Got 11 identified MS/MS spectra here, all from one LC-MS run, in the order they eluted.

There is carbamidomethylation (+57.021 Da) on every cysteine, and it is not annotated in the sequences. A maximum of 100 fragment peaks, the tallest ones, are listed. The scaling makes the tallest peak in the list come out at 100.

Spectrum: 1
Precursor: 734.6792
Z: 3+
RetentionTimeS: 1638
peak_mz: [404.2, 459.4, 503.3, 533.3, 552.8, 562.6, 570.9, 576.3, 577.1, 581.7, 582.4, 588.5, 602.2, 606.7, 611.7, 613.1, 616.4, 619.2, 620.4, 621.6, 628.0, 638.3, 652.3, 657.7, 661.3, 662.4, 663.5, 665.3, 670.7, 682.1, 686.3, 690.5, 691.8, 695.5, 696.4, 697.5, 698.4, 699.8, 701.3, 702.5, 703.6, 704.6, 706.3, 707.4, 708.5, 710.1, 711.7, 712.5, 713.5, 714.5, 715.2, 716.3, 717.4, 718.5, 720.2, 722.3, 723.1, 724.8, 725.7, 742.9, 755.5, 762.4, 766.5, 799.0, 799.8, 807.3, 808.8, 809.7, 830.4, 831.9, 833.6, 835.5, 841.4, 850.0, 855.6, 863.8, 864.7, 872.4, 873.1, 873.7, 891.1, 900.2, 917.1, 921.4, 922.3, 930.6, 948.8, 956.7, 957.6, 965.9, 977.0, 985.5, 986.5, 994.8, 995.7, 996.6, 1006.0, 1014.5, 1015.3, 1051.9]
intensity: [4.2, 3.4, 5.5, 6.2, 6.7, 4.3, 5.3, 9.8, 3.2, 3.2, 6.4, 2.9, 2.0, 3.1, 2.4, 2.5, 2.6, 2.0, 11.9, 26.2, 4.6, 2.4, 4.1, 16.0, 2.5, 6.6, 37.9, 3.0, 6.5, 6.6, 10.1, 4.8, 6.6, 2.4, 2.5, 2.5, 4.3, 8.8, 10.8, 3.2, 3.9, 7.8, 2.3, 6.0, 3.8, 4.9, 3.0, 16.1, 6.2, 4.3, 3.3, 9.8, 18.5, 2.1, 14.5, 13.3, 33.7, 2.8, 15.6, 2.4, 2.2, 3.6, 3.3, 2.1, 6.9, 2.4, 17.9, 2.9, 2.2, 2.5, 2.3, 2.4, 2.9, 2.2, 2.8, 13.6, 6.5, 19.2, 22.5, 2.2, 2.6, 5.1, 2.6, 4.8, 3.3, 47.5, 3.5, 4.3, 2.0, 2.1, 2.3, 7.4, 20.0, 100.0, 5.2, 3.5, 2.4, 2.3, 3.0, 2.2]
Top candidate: TLEDQMNEHRSKAEETQR (0.99)
Modifications: none; Mass error: +1.2 ppm; Cleavages seen: 8 of 17
Matched peaks:
404.2,y3
533.3,y4
621.6,y10++
686.3,y11++
808.8,y13++
872.4,y14++
620.4,y15+++
994.8,y16++
663.5,y16+++
716.3,y6-NH3
701.3,b6-NH3 or y17+++

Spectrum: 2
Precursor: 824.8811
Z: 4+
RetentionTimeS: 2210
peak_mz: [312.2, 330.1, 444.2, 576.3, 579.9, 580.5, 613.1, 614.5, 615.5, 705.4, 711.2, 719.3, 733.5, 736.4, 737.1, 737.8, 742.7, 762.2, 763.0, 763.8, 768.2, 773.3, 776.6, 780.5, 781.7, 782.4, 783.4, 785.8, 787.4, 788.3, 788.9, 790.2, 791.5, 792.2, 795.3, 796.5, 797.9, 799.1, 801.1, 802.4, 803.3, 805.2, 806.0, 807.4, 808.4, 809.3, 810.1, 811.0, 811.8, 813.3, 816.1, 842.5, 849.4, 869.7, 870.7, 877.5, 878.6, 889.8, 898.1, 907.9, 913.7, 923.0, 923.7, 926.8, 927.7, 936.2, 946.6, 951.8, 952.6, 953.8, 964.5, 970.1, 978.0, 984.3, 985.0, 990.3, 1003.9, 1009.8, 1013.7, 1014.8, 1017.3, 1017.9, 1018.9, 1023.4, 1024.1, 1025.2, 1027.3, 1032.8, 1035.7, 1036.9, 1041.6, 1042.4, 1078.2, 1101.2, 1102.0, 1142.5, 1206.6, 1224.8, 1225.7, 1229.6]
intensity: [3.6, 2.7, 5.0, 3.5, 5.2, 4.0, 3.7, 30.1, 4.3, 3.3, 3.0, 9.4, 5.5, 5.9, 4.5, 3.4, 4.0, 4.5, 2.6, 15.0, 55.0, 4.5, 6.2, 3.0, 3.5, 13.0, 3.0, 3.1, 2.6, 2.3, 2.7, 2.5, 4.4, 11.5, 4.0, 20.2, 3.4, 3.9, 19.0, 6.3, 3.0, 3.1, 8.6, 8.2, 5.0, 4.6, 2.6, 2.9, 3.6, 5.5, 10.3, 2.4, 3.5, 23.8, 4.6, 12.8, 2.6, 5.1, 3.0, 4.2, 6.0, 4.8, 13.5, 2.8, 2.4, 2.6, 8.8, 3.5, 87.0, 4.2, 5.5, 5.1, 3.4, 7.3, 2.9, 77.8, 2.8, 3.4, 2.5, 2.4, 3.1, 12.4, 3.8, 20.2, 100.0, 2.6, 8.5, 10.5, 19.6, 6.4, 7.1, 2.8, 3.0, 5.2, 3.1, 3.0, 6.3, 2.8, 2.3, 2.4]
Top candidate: DLTLSTRPEEGCSLHEEDTQRHETYHR (0.99)
Modifications: only the fixed ones; Mass error: +1.2 ppm; Cleavages seen: 11 of 26
Matched peaks:
576.3,y4
705.4,y5
842.5,y6
614.5,y9++
801.1,y12++
869.7,y13++
719.3,y17+++
952.6,y23+++
1023.4,y25+++
330.1,b3
787.4,b7
1035.7,b18++

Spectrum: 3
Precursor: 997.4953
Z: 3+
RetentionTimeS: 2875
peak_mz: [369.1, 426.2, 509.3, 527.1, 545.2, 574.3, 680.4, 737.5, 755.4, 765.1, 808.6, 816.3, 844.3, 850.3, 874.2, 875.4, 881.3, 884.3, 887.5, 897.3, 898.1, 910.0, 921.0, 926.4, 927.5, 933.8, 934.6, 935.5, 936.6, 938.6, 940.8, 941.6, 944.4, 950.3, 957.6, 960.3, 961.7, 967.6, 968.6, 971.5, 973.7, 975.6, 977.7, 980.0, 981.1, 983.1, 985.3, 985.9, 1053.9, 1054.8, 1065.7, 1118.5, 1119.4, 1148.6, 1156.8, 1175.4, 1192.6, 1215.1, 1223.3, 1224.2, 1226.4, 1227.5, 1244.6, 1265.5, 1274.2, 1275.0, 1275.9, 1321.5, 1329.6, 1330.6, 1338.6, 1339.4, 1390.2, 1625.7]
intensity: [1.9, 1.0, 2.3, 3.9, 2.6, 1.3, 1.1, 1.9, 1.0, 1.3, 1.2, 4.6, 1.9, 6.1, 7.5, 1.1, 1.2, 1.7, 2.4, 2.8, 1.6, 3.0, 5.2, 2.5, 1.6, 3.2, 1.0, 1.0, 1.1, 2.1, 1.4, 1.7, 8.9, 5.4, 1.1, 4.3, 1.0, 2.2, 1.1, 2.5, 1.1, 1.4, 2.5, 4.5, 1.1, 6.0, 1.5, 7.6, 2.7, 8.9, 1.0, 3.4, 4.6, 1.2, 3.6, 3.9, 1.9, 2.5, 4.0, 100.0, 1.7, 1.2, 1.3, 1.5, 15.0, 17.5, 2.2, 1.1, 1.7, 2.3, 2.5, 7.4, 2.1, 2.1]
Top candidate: AAATETPIETSTAPSLEGAPKETSETSVSK (0.90)
Modifications: none; Mass error: +0.8 ppm; Cleavages seen: 7 of 29
Matched peaks:
874.2,y17++
960.3,y19++
1053.9,y21++
1175.4,y23++
1274.2,y25++
1338.6,y26++
545.2,b6
944.4,y28-H2O+++

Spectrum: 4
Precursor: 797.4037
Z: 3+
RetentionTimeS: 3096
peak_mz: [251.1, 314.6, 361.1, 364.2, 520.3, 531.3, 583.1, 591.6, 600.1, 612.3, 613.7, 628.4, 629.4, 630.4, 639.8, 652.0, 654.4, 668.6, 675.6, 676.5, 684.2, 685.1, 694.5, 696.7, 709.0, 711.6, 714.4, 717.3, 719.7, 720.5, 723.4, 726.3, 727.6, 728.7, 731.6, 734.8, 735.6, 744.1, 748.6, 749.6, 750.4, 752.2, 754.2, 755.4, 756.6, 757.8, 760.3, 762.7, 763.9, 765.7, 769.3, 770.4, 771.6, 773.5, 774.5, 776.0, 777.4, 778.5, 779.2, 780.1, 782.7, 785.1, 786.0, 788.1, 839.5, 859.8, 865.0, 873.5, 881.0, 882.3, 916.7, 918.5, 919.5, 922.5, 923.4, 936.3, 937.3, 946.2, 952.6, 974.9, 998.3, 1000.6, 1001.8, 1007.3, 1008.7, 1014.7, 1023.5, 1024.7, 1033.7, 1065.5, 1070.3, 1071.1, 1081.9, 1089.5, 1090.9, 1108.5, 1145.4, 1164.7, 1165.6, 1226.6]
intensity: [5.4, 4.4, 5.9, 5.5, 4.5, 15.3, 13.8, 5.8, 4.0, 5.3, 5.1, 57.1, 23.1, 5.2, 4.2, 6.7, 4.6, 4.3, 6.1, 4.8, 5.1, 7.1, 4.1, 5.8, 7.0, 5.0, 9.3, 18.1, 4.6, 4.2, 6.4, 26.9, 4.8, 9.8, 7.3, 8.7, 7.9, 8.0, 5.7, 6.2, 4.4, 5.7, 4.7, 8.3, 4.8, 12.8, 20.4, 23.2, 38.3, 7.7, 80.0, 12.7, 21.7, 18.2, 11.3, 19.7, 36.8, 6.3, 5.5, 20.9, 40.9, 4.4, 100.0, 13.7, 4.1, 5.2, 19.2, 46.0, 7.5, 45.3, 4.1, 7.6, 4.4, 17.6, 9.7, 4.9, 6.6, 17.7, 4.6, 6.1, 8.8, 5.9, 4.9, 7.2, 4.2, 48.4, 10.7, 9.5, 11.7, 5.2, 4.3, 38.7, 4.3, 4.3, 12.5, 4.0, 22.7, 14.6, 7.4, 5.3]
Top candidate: LHLHEWICHPDLQVNSHVR (0.90)
Modifications: only the fixed ones; Mass error: +1.3 ppm; Cleavages seen: 8 of 18
Matched peaks:
839.5,y7
952.6,y8
1164.7,y10
583.1,y10++
788.1,y13++
714.4,y17+++
364.2,b3
1089.5,b8
1226.6,b9
1108.5,b18++
1165.6,y10 13C

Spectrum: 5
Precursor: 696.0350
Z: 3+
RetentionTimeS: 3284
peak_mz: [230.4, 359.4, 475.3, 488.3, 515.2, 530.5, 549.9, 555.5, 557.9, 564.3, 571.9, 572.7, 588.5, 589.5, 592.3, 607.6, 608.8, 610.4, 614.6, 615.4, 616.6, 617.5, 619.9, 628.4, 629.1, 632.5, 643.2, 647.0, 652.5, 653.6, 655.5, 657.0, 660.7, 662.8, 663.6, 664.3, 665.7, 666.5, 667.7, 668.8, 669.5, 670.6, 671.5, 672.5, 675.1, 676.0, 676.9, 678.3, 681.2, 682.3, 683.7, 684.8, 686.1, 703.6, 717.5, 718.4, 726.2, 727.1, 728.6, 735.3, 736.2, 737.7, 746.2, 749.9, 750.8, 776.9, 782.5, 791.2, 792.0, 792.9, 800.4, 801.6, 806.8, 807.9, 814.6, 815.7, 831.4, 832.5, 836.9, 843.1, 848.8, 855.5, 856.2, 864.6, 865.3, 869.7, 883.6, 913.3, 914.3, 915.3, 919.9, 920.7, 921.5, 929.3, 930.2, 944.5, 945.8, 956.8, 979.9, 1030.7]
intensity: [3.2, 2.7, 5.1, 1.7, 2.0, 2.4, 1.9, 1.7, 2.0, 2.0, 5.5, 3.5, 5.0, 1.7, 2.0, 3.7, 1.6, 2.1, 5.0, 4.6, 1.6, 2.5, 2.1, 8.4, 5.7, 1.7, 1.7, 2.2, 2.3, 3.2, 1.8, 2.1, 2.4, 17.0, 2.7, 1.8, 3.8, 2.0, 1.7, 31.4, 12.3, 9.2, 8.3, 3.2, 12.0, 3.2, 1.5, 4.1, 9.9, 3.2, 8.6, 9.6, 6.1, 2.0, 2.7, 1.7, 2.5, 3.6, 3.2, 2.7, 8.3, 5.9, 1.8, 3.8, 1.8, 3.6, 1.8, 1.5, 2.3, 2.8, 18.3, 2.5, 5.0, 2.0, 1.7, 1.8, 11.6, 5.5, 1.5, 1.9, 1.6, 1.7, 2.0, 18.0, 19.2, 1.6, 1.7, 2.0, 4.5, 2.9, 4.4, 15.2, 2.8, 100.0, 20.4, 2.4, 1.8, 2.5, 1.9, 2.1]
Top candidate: TKEEEQQRLINELTAQR (0.99)
Modifications: none; Mass error: +0.8 ppm; Cleavages seen: 8 of 16
Matched peaks:
475.3,y4
717.5,y6
831.4,y7
944.5,y8
800.4,y13++
864.6,y14++
929.3,y15++
628.4,b10++
749.9,b12++
832.5,y7 13C

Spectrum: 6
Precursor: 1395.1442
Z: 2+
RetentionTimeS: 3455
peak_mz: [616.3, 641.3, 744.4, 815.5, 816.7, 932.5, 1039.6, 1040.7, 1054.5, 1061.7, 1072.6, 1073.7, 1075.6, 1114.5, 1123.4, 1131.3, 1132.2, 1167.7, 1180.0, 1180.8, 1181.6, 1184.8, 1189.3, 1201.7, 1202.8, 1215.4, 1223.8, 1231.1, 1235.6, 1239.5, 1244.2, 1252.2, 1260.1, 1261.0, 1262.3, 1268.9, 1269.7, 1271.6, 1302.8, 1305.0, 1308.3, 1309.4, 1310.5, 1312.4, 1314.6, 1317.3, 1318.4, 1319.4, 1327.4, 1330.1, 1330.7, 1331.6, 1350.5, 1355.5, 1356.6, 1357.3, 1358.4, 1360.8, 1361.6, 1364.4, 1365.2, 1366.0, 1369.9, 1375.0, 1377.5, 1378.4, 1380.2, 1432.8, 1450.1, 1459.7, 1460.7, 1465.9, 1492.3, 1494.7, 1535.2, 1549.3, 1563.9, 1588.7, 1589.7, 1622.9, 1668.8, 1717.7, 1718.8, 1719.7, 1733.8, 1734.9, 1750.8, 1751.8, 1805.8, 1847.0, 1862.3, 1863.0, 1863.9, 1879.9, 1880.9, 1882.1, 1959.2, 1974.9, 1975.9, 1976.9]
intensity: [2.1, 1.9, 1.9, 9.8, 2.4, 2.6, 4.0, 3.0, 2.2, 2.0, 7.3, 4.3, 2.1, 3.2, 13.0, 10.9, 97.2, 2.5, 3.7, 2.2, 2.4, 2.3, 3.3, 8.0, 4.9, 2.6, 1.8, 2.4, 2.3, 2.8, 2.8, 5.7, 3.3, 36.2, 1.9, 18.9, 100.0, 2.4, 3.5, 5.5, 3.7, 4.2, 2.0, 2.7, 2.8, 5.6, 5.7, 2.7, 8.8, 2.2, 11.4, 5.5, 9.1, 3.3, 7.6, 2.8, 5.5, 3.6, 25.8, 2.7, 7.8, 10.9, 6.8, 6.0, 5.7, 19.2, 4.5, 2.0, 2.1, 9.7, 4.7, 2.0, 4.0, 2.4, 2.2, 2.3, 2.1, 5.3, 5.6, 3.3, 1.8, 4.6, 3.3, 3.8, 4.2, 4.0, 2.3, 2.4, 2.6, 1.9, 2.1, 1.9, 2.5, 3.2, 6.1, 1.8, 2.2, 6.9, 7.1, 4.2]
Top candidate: HDCDLLREQYEEEQEAKAELQR (0.99)
Modifications: only the fixed ones; Mass error: +0.6 ppm; Cleavages seen: 10 of 21
Matched peaks:
616.3,y5
744.4,y6
815.5,y7
1072.6,y9
1201.7,y10
1622.9,y13
1750.8,y14
1879.9,y15
1268.9,y20++
641.3,b5
1039.6,b8
1167.7,b9
1588.7,b12
1717.7,b13
1974.9,b15
1733.8,y14-NH3
1123.4,b18++ or y18-NH3++
1330.7,y11 or b10
1459.7,b11 or y12
816.7,y7 13C
1040.7,b8 13C
1073.7,y9 13C
1202.8,y10 13C
1589.7,b12 13C
1718.8,b13 13C
1734.9,y14-NH3 13C
1751.8,y14 13C
1975.9,b15 13C

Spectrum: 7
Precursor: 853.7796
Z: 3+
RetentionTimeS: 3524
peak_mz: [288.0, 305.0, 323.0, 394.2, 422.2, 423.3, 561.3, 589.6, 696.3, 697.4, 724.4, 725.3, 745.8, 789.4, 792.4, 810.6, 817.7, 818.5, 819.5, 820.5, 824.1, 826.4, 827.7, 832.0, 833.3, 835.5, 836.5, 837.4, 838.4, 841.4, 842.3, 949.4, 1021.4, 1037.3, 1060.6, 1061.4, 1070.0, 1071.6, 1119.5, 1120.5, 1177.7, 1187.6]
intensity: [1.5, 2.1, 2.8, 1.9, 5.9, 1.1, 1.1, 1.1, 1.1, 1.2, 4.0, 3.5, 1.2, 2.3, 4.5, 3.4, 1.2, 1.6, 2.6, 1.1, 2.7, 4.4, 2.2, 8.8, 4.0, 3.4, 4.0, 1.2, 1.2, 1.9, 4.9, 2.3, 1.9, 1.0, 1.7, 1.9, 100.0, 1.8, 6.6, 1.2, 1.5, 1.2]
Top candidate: GQHVPGSPFQFTVGPLGEGGAHKVR (0.90)
Modifications: none; Mass error: +1.1 ppm; Cleavages seen: 5 of 24
Matched peaks:
724.4,y7
1177.7,y12
949.4,y18++
1070.0,y21++
1119.5,y22++
323.0,b3
422.2,b4
835.5,y8-H2O
836.5,y8-NH3
305.0,b3-H2O
423.3,b4 13C
837.4,y8-NH3 13C

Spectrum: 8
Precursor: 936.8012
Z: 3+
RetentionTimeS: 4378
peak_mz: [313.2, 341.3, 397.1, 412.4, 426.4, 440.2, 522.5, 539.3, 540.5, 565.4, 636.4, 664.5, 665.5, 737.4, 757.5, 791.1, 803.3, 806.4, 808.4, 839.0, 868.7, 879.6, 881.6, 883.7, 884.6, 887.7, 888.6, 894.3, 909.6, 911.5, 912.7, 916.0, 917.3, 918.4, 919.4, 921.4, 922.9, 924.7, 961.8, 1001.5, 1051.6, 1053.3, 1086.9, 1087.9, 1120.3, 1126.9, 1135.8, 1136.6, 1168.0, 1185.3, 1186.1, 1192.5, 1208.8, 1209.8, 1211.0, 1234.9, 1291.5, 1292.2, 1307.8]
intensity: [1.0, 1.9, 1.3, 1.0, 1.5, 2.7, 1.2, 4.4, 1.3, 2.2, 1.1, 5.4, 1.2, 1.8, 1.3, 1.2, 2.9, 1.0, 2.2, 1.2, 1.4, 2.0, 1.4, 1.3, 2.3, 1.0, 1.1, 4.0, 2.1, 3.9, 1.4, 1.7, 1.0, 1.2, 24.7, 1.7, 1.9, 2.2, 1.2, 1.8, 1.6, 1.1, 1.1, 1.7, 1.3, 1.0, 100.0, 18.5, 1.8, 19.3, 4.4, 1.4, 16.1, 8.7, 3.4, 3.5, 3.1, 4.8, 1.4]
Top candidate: IINVVPGDSGVYSFEVQNPVGKDSCK (0.90)
Modifications: only the fixed ones; Mass error: +0.6 ppm; Cleavages seen: 6 of 25
Matched peaks:
879.6,y15++
1135.8,y21++
1185.3,y22++
1234.9,y23++
1291.5,y24++
440.2,b4
539.3,b5
808.4,b8
540.5,b5 13C

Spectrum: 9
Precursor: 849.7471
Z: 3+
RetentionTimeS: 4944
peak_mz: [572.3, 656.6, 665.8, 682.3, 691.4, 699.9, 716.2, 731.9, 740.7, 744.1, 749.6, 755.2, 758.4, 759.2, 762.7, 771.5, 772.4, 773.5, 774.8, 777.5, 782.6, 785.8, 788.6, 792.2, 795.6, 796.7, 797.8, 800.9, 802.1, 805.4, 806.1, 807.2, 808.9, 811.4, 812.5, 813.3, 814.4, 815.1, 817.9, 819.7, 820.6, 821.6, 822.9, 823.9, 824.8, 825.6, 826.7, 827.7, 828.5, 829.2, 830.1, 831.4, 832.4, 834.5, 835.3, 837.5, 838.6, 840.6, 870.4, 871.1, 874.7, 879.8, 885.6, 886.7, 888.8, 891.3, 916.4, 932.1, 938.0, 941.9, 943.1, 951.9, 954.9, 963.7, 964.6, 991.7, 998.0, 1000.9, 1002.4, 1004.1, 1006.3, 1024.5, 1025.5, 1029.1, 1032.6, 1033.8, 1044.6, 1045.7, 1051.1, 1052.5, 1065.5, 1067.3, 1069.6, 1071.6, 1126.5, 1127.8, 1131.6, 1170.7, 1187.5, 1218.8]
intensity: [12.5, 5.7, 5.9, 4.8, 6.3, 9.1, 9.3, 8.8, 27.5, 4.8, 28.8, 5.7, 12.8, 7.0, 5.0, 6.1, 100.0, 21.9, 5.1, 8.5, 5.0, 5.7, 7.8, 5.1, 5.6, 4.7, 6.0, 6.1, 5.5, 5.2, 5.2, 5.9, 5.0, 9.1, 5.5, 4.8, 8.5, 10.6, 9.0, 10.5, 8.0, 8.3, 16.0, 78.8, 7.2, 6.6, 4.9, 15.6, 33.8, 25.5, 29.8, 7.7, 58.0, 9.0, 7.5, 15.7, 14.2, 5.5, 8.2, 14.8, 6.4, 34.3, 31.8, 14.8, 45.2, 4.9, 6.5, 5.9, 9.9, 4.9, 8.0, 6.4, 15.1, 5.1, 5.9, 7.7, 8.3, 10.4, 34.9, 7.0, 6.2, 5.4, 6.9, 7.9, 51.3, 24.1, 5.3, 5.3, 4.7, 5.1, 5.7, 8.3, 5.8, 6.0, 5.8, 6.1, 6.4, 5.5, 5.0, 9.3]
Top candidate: NKYGSETSDFTVSVFIPEEELR (0.90)
Modifications: none; Mass error: +0.7 ppm; Cleavages seen: 5 of 21
Matched peaks:
772.4,y6
885.6,y7
1032.6,y8
1131.6,y9
1218.8,y10
758.4,b14++
832.4,b15++
888.8,b16++
699.9,b13-H2O++
749.6,b14-H2O++
879.8,b16-H2O++
773.5,y6 13C
886.7,y7 13C
1033.8,y8 13C

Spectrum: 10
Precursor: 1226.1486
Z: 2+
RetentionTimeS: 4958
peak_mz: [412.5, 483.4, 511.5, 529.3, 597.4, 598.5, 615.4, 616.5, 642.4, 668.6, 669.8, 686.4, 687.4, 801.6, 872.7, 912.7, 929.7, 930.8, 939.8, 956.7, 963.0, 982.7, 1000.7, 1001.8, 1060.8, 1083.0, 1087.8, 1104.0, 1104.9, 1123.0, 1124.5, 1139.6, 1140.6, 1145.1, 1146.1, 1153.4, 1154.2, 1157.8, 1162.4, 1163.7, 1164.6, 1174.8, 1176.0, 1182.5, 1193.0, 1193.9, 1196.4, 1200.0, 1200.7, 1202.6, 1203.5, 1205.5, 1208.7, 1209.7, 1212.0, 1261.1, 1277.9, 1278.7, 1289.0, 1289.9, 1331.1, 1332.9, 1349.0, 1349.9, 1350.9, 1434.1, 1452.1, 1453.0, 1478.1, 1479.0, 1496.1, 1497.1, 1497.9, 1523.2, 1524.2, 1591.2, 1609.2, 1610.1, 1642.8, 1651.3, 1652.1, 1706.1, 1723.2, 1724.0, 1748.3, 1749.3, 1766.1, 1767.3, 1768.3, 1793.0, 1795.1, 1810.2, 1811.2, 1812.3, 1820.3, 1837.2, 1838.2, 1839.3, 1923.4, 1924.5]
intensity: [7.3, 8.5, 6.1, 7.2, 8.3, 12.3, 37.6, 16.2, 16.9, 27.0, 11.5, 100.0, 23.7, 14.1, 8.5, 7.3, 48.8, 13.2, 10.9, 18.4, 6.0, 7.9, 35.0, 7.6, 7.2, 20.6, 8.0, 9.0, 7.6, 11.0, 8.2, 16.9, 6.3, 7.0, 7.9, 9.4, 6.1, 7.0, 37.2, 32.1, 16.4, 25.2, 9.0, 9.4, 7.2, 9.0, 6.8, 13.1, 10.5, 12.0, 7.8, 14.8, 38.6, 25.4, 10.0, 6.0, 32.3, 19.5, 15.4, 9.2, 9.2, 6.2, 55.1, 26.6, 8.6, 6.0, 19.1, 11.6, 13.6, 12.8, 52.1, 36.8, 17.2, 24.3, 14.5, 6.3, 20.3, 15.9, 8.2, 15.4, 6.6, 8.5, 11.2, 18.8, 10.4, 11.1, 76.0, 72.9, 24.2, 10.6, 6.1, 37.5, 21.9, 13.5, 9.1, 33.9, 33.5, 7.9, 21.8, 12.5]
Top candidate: SSLKLLSNLFANYAGADAPADKGK (0.99)
Modifications: none; Mass error: +0.9 ppm; Cleavages seen: 18 of 23
Matched peaks:
615.4,y6
686.4,y7
801.6,y8
872.7,y9
929.7,y10
1000.7,y11
1277.9,y13
1349.0,y14
1496.1,y15
1609.2,y16
1723.2,y17
1810.2,y18
1923.4,y19
1083.0,y21++
1139.6,y22++
642.4,b6
956.7,b9
1104.0,b10
1174.8,b11
1289.0,b12
1452.1,b13
1523.2,b14
1651.3,b16
1766.1,b17
1837.2,b18
1060.8,b21++
1153.4,b23++
598.5,y6-NH3
668.6,y7-H2O
912.7,y10-NH3
982.7,y11-H2O
1591.2,y16-H2O
1706.1,y17-NH3
1793.0,y18-NH3
511.5,b5-H2O
939.8,b9-NH3
1157.8,b11-NH3
1434.1,b13-H2O
1748.3,b17-H2O
616.5,y6 13C
669.8,y7-H2O 13C
687.4,y7 13C
930.8,y10 13C
1001.8,y11 13C
1104.9,b10 13C
1176.0,b11 13C
1289.9,b12 13C
1349.9,y14 13C
1453.0,b13 13C
1497.1,y15 13C
1524.2,b14 13C
1610.1,y16 13C
1652.1,b16 13C
1749.3,b17-H2O 13C
1767.3,b17 13C
1811.2,y18 13C
1838.2,b18 13C
1924.5,y19 13C

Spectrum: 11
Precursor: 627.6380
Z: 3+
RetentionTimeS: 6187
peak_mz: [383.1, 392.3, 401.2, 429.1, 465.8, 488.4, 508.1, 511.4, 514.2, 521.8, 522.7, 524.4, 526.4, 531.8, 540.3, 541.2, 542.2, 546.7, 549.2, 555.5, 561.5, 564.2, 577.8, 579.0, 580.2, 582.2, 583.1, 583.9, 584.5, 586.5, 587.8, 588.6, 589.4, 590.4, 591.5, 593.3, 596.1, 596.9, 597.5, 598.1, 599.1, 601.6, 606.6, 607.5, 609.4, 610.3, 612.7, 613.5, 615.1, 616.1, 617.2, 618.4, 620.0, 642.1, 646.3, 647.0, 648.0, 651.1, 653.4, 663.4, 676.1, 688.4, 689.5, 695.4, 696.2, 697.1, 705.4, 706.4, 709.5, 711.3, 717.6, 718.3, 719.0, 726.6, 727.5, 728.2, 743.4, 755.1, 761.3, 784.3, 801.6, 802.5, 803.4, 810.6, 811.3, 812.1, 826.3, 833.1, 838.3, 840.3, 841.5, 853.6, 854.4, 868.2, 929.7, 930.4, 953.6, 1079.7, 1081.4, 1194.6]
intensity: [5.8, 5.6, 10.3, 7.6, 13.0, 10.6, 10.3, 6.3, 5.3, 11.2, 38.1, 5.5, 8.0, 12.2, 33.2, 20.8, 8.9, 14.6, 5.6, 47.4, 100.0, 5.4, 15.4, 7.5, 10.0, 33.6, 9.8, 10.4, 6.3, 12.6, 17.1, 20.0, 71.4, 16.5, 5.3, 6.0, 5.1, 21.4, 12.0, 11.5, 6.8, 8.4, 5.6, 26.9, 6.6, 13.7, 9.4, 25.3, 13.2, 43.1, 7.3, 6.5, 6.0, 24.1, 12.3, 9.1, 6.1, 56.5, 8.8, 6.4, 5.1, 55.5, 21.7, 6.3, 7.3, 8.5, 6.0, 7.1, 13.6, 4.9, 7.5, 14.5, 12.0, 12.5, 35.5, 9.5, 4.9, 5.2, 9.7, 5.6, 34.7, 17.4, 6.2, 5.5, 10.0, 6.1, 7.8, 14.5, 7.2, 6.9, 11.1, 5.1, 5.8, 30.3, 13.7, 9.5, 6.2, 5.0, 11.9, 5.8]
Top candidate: KMQEGDLEM(+15.99)TLALEEK (0.98)
Modifications: oxidation on M9; Mass error: +0.8 ppm; Cleavages seen: 4 of 15
Matched peaks:
589.4,y5
1079.7,y9
596.9,y10++
647.0,b11++
868.2,b15++

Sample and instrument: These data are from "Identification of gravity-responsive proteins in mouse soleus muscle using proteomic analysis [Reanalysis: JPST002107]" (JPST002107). Taxonomy: Mus musculus. Sample conditions: strain: C57BL/6J; material: soleus muscle; treatment: hindlimb unloading. The digest was prepared with trypsin. Run on LTQ Orbitrap Elite. Low-resolution MS/MS; allow 0.5 m/z on fragment masses.